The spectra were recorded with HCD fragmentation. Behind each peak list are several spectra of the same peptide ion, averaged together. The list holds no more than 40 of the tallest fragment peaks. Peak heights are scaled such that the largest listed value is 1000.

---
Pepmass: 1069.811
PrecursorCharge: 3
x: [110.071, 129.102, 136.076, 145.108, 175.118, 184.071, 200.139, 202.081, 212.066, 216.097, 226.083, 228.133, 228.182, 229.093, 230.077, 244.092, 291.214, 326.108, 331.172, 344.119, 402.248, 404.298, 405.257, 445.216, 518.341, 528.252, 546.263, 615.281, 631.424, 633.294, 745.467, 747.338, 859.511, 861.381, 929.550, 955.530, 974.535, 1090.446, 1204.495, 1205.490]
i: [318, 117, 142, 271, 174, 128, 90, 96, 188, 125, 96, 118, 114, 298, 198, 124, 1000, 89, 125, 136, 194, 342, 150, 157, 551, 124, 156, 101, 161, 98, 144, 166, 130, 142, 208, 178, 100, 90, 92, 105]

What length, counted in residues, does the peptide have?
26 residues.

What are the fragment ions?
whole tag	145.108
internal SN-H2O	184.071
internal NI-CO	200.139
internal SN	202.081
internal NT	216.097
internal NI	228.133
internal NN	229.093
internal DN	230.077
y1	291.214
b2	331.172
internal NND	344.119
y2	404.298
b3	445.216
y3	518.341
b4-H2O	528.252
b4	546.263
b5-H2O	615.281
y4	631.424
b5	633.294
y5	745.467
b6	747.338
y6	859.511
b7	861.381
y7	974.535
b9	1090.446
b10	1204.495
b10 iso1	1205.490

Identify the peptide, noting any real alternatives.
[iTRAQ4plex]-ADNTSNNNDNINANC[Carbamidomethyl]DNNNDNNINLK[iTRAQ4plex]
Conf.: 0.99
Other possibilities: none

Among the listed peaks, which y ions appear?
y1, y2, y3, y4, y5, y6 and y7.

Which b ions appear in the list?
b2, b3, b4, b5, b6, b7, b9 and b10.

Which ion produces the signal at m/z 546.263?
The peak at m/z 546.263 is the ion b4, which here means the first 4 residues (ADNT), charge 1+.